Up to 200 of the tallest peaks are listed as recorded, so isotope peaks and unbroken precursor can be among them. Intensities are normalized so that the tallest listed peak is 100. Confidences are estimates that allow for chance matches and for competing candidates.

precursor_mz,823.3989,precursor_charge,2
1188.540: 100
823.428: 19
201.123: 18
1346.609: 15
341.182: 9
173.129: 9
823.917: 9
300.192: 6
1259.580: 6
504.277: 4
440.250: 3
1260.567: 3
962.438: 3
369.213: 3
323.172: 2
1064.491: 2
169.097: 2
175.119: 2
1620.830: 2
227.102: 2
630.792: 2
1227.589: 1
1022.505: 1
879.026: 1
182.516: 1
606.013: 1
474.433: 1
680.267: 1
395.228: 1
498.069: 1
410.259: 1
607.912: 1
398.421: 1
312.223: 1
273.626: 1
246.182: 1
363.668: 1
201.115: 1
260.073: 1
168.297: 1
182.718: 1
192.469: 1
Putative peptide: SLVSAPEVEDDSLER
Certainty: high, 99%
Formula: C68H112N18O29
Error: -0.6 ppm
Intensity explained: 70%
Order not shown by the fragments: S1-L2, P6-E7, V8-D11, S12-E14
Explained peaks:
| m/z | ion |
|---|---|
| 1188.540 | y10 |
| 201.123 | b2 |
| 1346.609 | y12 |
| 173.129 | a2 |
| 300.192 | b3 |
| 1259.580 | y11 |
| 504.277 | y4 |
| 440.250 | b5-18 |
| 962.438 | y8 |
| 369.213 | b4-18 |
| 169.097 | int AP |
| 175.119 | y1 |
| 227.102 | int PE |

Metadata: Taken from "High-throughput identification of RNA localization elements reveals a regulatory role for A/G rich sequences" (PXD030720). Sample origin: Mus musculus. Sample details: material: RNA pull-down eluate from differentiated neuronal cell lysate; extract: desthiobiotinylated RNA affinity purification. Enzyme used for proteolysis: trypsin. For these measurements the instrument was Q Exactive HF. Peaks come from MaxQuant's processed lists, in which most multiply charged fragments are given as 1+.